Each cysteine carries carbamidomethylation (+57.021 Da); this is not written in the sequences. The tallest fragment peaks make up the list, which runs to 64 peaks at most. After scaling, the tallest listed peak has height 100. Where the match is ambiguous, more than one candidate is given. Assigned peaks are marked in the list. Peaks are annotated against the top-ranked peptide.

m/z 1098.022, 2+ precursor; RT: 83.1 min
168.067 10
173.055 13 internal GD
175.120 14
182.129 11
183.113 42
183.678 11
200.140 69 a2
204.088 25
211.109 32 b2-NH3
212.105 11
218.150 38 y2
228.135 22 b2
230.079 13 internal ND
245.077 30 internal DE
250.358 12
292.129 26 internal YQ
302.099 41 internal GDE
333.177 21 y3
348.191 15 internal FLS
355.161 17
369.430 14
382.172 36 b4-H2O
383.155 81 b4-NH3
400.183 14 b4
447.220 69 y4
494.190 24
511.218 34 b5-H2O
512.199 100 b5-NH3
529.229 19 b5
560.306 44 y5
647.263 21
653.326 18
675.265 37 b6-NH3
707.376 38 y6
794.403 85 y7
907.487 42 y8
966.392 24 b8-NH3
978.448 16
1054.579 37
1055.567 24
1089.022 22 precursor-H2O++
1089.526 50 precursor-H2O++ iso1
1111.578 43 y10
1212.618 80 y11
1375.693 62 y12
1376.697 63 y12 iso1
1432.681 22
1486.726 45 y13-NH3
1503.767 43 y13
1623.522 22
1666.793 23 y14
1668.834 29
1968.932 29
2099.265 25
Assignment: QVGDEYQYTGFLSFLNDAK (firm)
Monoisotopic mass: 2194.0219 Da
Share of listed intensity explained: 76%
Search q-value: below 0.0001
Order not fixed by the main ion series: Q1-V2, G3-D4, G10-F11, A18-K19

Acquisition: Protein cleavage by trypsin. MS/MS fragmentation: HCD.